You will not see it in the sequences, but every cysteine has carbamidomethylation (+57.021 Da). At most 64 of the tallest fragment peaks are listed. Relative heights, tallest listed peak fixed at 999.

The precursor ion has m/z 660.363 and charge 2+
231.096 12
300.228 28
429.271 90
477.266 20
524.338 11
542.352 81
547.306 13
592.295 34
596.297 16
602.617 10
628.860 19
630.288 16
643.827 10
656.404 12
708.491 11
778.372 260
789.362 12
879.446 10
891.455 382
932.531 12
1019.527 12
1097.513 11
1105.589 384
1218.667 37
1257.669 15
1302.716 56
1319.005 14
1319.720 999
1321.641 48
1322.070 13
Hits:
  TLK[hydroxyisobutyryl]IWDVSSGK (confidence 0.90)
Modifications: hydroxyisobutyrylation on K3 | Formula: C60H98N14O19 | Theoretical neutral mass: 1318.7133 Da | Explained intensity: 87% | Backbone bonds with an ion: 6 of 10 | Protein match: WD repeat-containing protein 5 (Wdr5, P61965) | Precursor neutral mass: 1318.711 Da
Fragment annotation: 477.266 is y5, 592.295 is y6, 778.372 is y7, 891.455 is y8, 1105.589 is y9, 1218.667 is y10, 429.271 is b3, 542.352 is b4, 524.338 is b4-H2O, 1319.720 is prec

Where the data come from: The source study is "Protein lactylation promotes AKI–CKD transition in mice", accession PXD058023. This sample is of Mus musculus origin. Recorded for this sample: material: kidney. Cleavage enzyme: trypsin. Mass spectrometer used: timsTOF Pro. The software merged each recognised isotope cluster into one peak at charge 1.